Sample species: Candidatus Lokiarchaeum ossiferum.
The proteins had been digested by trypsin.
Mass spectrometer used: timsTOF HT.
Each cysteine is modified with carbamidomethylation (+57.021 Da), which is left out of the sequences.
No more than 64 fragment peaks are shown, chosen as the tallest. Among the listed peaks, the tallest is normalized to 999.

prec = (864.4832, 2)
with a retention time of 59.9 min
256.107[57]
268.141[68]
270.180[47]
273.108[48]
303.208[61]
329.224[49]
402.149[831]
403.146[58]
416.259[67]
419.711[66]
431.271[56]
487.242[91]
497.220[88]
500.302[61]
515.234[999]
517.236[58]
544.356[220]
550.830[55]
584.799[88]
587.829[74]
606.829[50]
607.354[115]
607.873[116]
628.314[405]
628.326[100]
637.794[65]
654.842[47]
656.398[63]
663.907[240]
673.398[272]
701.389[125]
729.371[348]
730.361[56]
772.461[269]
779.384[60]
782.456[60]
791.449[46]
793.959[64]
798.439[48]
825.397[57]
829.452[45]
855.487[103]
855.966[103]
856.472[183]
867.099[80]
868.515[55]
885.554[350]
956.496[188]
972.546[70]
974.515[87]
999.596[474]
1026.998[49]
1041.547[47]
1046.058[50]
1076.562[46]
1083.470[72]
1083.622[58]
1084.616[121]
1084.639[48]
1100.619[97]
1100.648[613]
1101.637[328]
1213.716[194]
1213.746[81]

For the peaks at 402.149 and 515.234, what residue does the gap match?
Difference 113.085, in line with leucine or isoleucine (L/I) (residue mass 113.084).

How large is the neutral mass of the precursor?
It comes to 1726.952 Da, via (m/z − 1.00728) × 2.

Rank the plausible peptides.
(ac)-TEELITNIVEIQRK (prob. 99%)

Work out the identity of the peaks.
y2 (303.208), y3 (431.271), y4 (544.356), y5 (673.398), y6 (772.461), y7 (885.554), y8 (999.596), y8++ (500.302), y9 (1100.648), y9++ (550.830), y10 (1213.716), y11++ (663.907), b2 (273.108), b3 (402.149), b4 (515.234), b5 (628.314), b6 (729.371), b8 (956.496), y7-NH3 (868.515), y9-NH3 (1083.622), b4-H2O (497.220), b7-H2O (825.397), a4 (487.242), parent-H2O++ (855.487), parent-NH3++ (855.966), parent-NH3++ M+1 (856.472)

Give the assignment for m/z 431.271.
The ion at m/z 431.271 is y3, corresponding to the last 3 residues (QRK), charge 1+.